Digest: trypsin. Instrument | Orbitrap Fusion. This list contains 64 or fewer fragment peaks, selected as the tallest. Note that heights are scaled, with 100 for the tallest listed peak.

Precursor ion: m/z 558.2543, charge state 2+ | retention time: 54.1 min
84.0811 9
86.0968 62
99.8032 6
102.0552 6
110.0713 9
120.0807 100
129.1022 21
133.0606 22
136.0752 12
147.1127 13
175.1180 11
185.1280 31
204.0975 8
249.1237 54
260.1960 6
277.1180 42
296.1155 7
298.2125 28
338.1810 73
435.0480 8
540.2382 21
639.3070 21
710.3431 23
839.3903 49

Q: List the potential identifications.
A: FEEAVSDYR
P(correct): 99%
Could also be: none close

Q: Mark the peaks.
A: y1 +R (175.1180) | y2 +Y (338.1810) | y4 +SD (540.2382) | y5 +V (639.3070) | y6 +A (710.3431) | y7 +E (839.3903) | b2 +FE (277.1180) | a2 (249.1237) | E immonium (102.0552) | F immonium (120.0807) | Y immonium (136.0752)

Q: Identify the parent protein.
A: Uncharacterized protein (CHLRE_12g537550v5, A0A2K3D588), residues 189 to 197.

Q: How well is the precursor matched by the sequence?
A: The calculated m/z equals 558.2538; accordingly, the error equals +0.8 ppm.